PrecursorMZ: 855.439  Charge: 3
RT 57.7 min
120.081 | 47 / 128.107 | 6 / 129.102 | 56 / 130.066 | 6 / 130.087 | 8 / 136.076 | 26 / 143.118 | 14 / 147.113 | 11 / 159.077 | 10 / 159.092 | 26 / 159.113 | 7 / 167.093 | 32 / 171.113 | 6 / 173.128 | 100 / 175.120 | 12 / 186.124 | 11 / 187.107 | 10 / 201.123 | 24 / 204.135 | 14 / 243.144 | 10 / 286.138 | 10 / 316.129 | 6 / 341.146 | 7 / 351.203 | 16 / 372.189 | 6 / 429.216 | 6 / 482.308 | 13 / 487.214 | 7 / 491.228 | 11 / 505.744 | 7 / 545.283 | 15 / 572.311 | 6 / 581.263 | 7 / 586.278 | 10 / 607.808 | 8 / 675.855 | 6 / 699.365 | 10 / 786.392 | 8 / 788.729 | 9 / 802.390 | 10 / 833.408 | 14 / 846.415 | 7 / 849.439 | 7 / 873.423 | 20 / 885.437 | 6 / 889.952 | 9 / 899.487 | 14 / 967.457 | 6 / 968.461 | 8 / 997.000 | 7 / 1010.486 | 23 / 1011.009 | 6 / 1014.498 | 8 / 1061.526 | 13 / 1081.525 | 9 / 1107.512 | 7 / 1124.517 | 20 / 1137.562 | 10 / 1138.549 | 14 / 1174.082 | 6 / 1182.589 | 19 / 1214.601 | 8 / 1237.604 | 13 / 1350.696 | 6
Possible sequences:
1. TVGGKEDVIWELLNHAQEH[Carbamidomethyl]FGK - probable
PTMs: carbamidomethylation on H19
Monoisotopic mass: 2563.2819 Da
Explained intensity: 69%
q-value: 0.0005
Protein's organism: Bos taurus
Measured neutral mass: 2563.295 Da
Stretches of unproven order: T1-V2, G3-K5, D7-V8, W10-E11, Q17-E18
Ions assigned: 173.128 [a2], 129.102 [y1-H2O], 120.081 [immonium F], 159.092 [immonium W], 201.123 [b2], 1010.486 [y8], 873.423 [y7], 1124.517 [y9], 1182.589 [y20^2], 351.203 [y3], 545.283 [y4], 204.135 [y2], 899.487 [b9], 833.408 [y13^2], 1237.604 [y10], 1061.526 [y17^2], 186.124 [y2-H2O], 147.113 [y1], 187.107 [y2-NH3], 243.144 [int(GGK)], 802.390 [y6], 788.729 [y20^3], 889.952 [y14^2], 786.392 [b8], 1214.601 [b11], 130.087 [y1-NH3], 607.808 [b11^2], 849.439 [parent-H2O^3], 997.000 [y16^2], 1107.512 [y9-NH3], 505.744 [y8^2], 429.216 [int(IWE)], 1174.082 [y20-NH3^2], 1350.696 [y11], 372.189 [int(GGKE)], 572.311 [b6], 316.129 [int(WE)], 675.855 [y11^2]

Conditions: Sample: Megalocytivirus sp. Conditions of this sample: strain: FD201807; material: supernatant of virus-infected cells; genome: OQ475017. Protein digestion was performed with trypsin. Acquisition details: instrument Q Exactive HF, fragmentation HCD.